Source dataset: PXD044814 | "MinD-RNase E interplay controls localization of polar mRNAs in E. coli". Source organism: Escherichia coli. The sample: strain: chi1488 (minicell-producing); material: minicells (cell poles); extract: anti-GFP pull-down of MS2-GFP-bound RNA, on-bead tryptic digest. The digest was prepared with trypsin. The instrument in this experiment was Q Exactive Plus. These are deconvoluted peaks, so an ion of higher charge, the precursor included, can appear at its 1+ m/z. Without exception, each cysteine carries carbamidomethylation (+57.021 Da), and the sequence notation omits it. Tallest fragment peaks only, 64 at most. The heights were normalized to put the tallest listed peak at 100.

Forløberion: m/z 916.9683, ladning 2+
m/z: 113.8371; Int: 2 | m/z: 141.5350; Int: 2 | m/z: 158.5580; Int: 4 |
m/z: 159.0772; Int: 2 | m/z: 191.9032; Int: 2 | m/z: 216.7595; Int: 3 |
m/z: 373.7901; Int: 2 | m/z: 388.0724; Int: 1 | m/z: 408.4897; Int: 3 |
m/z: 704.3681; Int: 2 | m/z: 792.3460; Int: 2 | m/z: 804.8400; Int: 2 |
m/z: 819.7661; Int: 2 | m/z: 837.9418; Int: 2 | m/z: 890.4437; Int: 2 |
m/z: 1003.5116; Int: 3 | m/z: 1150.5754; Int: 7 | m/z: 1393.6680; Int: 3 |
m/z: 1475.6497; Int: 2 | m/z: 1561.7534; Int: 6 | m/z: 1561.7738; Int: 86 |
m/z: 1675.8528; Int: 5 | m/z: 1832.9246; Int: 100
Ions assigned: 704.3681: y(7); 890.4437: y(9) +AD; 1003.5116: y(10) +I; 1150.5754: y(11) +F; 1393.6680: y(13) +GW; 1561.7738: y(15) +PA; 837.9418: y(16)++ +L; 159.0772: b(2) +SA; 1832.9246: parent
Proposed sequence: SALPAGWFIADKSGAGER - 90%
Formula: C82H125N23O25 | Calculated mass: 1831.9217 Da | Explained intensity: 85% | Backbone bonds with an ion: 7 of 17 | Source protein: Beta-lactamase (blaTEM-1, Q4AE67) | Position in protein: 221-238 | Order not shown by the fragments: S1-A2, P4-A5, G6-W7, A10-D11, K12-R18